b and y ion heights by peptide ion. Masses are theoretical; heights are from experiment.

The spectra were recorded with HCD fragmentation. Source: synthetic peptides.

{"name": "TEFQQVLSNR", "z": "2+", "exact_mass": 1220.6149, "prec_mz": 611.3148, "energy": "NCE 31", "msms": [[716.405, 999, "y(6)"], [231.098, 907, "b(2)"], [489.278, 845, "y(4)"], [588.346, 679, "y(5)"], [376.194, 563, "y(3)"], [991.532, 490, "y(8)"], [175.119, 441, "y(1)"], [844.464, 422, "y(7)"], [378.166, 115, "b(3)"], [506.225, 110, "b(4)"], [289.162, 100, "y(2)"], [496.270, 95, "y(8)(2+)"], [1120.575, 87, "y(9)"], [634.283, 83, "b(5)"], [358.706, 28, "y(6)(2+)"]]}

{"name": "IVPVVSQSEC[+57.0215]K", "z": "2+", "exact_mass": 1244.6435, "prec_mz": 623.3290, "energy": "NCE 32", "msms": [[837.377, 999, "y(7)"], [1033.498, 782, "y(9)"], [517.253, 751, "y(9)(2+)"], [523.218, 655, "y(4)"], [738.309, 532, "y(6)"], [147.113, 354, "y(1)"], [936.445, 319, "y(8)"], [213.160, 171, "b(2)"], [651.277, 147, "y(5)"], [307.143, 104, "y(2)"], [419.192, 58, "y(7)(2+)"]]}

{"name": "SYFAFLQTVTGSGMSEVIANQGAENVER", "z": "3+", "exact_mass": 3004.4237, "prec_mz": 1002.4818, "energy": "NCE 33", "msms": [[1087.513, 999, "y(10)"], [774.374, 841, "y(7)"], [1016.476, 649, "y(9)"], [1200.597, 550, "y(11)"], [398.171, 354, "b(3)"], [175.119, 304, "y(1)"], [469.208, 289, "b(4)"], [902.433, 276, "y(8)"], [517.273, 274, "y(4)"], [251.103, 253, "b(2)"], [304.162, 210, "y(2)"], [646.315, 199, "y(5)"], [1299.665, 181, "y(12)"], [616.277, 165, "b(5)"], [717.353, 144, "y(6)"], [729.361, 118, "b(6)"], [1515.740, 100, "y(14)"], [1428.708, 79, "y(13)"], [403.230, 74, "y(3)"], [1215.604, 49, "b(11)"]]}

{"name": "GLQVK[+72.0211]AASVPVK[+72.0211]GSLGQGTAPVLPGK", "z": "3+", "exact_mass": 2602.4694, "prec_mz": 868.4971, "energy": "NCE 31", "msms": [[301.187, 999, "y(3)"], [147.113, 620, "y(1)"], [598.356, 295, "b(5)"], [299.171, 265, "b(3)"], [610.392, 245, "y(6)"], [1024.579, 193, "y(11)"], [398.240, 152, "b(4)"], [997.549, 145, "b(20)(2+)"], [414.271, 139, "y(4)"], [839.480, 134, "y(17)(2+)"], [839.499, 134, "y(9)"], [827.462, 126, "b(8)"], [204.134, 125, "y(2)"], [681.429, 113, "y(7)"], [926.531, 102, "b(9)"], [171.113, 95, "b(2)"], [669.393, 90, "b(6)"], [740.430, 50, "b(7)"], [1224.695, 36, "y(13)"], [967.557, 35, "y(10)"], [1281.716, 33, "y(14)"], [414.235, 25, "b(8)(2+)"], [305.700, 22, "y(6)(2+)"], [569.335, 17, "y(12)(2+)"], [512.793, 15, "y(11)(2+)"], [889.015, 14, "y(18)(2+)"], [1152.152, 13, "b(23)(2+)"], [1003.568, 11, "y(21)(2+)"], [463.769, 10, "b(9)(2+)"], [782.477, 8, "y(8)"], [1200.678, 8, "b(24)(2+)"], [513.340, 7, "y(5)"], [1481.832, 7, "y(15)"], [1095.610, 6, "b(22)(2+)"], [1153.160, 4, "y(23)(2+)"]]}

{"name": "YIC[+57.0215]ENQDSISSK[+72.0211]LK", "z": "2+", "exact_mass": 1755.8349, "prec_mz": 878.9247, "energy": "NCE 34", "msms": [[634.377, 999, "y(5)"], [547.345, 443, "y(4)"], [277.155, 426, "b(2)"], [1320.664, 413, "y(11)"], [147.113, 408, "y(1)"], [747.461, 285, "y(6)"], [260.197, 241, "y(2)"], [460.313, 223, "y(3)"]]}

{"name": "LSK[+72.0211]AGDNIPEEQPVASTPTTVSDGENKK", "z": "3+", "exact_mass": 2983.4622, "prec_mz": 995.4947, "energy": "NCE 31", "msms": [[1057.516, 999, "y(20)(2+)"], [1175.590, 921, "y(11)"], [871.452, 524, "b(8)"], [777.374, 498, "y(7)"], [977.490, 493, "y(9)"], [588.299, 473, "y(11)(2+)"], [1363.670, 428, "y(13)"], [1630.828, 296, "y(16)"], [1354.649, 265, "b(12)"], [575.315, 222, "y(5)"], [815.918, 205, "y(16)(2+)"], [758.368, 200, "b(7)"], [401.239, 177, "b(3)"], [472.277, 173, "b(4)"], [690.342, 162, "y(6)"], [1292.622, 153, "y(25)(2+)"], [147.113, 149, "y(1)"], [1114.058, 138, "y(21)(2+)"], [1171.079, 115, "y(22)(2+)"], [1276.638, 113, "y(12)"], [717.857, 111, "y(14)(2+)"], [389.251, 110, "y(3)"], [767.391, 99, "y(15)(2+)"], [876.442, 86, "y(8)"], [275.208, 75, "y(2)"], [644.325, 72, "b(6)"], [288.161, 70, "y(5)(2+)"], [1355.638, 69, "b(26)(2+)"], [879.947, 67, "y(17)(2+)"], [1078.537, 60, "y(10)"], [1434.707, 58, "y(14)"], [1533.776, 47, "y(15)"], [1097.547, 37, "b(10)"], [1887.929, 28, "y(18)"], [489.249, 25, "y(9)(2+)"], [201.123, 23, "b(2)"], [539.772, 22, "y(10)(2+)"], [638.823, 20, "y(12)(2+)"], [1008.990, 16, "y(19)(2+)"], [518.293, 12, "y(4)"], [944.468, 10, "y(18)(2+)"], [1226.590, 9, "b(11)"], [968.505, 9, "b(9)"], [1004.497, 8, "b(19)(2+)"]]}

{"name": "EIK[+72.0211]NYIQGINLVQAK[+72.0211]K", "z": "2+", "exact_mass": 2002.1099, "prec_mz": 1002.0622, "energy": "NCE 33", "msms": [[1042.625, 999, "y(9)"], [1283.768, 642, "y(11)"], [1170.684, 642, "y(10)"], [546.325, 589, "y(4)"], [872.520, 526, "y(7)"], [418.266, 498, "y(3)"], [645.393, 447, "y(5)"], [347.229, 434, "y(2)"], [443.250, 414, "b(3)"], [720.356, 380, "b(5)"], [1560.874, 298, "y(13)"], [1446.832, 241, "y(12)"], [758.477, 208, "y(6)"], [147.113, 131, "y(1)"], [557.293, 116, "b(4)"], [985.604, 104, "y(8)"], [243.134, 82, "b(2)"], [833.440, 52, "b(6)"]]}

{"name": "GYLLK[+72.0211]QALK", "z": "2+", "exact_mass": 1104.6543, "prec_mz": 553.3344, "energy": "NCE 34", "msms": [[772.493, 999, "y(6)"], [659.409, 991, "y(5)"], [221.092, 631, "b(2)"], [885.577, 593, "y(7)"], [846.472, 384, "b(7)"], [334.176, 345, "b(3)"], [459.293, 278, "y(4)"], [147.113, 259, "y(1)"], [331.234, 194, "y(3)"], [260.197, 119, "y(2)"], [386.750, 83, "y(6)(2+)"], [443.292, 70, "y(7)(2+)"], [330.208, 15, "y(5)(2+)"]]}

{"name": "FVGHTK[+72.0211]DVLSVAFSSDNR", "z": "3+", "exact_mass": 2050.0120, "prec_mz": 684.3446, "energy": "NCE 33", "msms": [[796.358, 999, "y(7)"], [725.321, 951, "y(6)"], [578.253, 699, "y(5)"], [289.162, 555, "y(2)"], [956.484, 485, "b(8)"], [857.415, 365, "b(7)"], [982.459, 352, "y(9)"], [491.221, 208, "y(4)"], [895.427, 186, "y(8)"], [429.211, 154, "b(7)(2+)"], [1156.600, 145, "b(10)"], [1069.568, 115, "b(9)"], [175.119, 105, "y(1)"], [478.745, 98, "b(8)(2+)"], [742.388, 96, "b(6)"], [404.189, 90, "y(3)"], [578.803, 76, "b(10)(2+)"], [1095.543, 48, "y(10)"], [441.224, 42, "b(4)"], [535.287, 42, "b(9)(2+)"], [1326.705, 40, "b(12)"], [247.144, 37, "b(2)"], [542.272, 36, "b(5)"], [824.422, 21, "b(15)(2+)"], [1255.668, 21, "b(11)"], [628.338, 17, "b(11)(2+)"], [363.164, 16, "y(6)(2+)"]]}

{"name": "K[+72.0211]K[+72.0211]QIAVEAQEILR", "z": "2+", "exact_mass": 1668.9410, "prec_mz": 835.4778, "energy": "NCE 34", "msms": [[1028.573, 999, "y(9)"], [1269.716, 902, "y(11)"], [1141.658, 645, "y(10)"], [401.239, 588, "b(2)"], [957.536, 433, "y(8)"], [529.298, 426, "b(3)"], [858.468, 379, "y(7)"], [729.425, 239, "y(6)"], [175.119, 132, "y(1)"], [1469.832, 103, "y(12)"], [642.382, 77, "b(4)"], [658.388, 73, "y(5)"], [288.203, 59, "y(2)"], [401.287, 57, "y(3)"], [713.419, 41, "b(5)"], [530.330, 41, "y(4)"], [812.488, 14, "b(6)"], [735.420, 6, "y(12)(2+)"]]}

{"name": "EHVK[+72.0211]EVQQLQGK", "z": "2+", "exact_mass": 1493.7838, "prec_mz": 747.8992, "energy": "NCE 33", "msms": [[267.109, 999, "b(2)"], [1129.621, 549, "y(9)"], [366.177, 501, "b(3)"], [1228.690, 440, "y(10)"], [204.134, 429, "y(2)"], [929.505, 309, "y(8)"], [332.193, 272, "y(3)"], [794.404, 255, "b(6)"], [683.378, 250, "y(11)(2+)"], [445.277, 211, "y(4)"], [800.462, 206, "y(7)"], [1050.521, 205, "b(8)"], [695.336, 190, "b(5)"], [701.394, 167, "y(6)"], [573.336, 167, "y(5)"], [566.293, 160, "b(4)"], [922.463, 135, "b(7)"], [147.113, 114, "y(1)"], [1163.605, 83, "b(9)"], [461.735, 46, "b(7)(2+)"], [1291.664, 36, "b(10)"], [674.846, 32, "b(11)(2+)"], [397.706, 30, "b(6)(2+)"], [525.764, 30, "b(8)(2+)"], [614.848, 27, "y(10)(2+)"]]}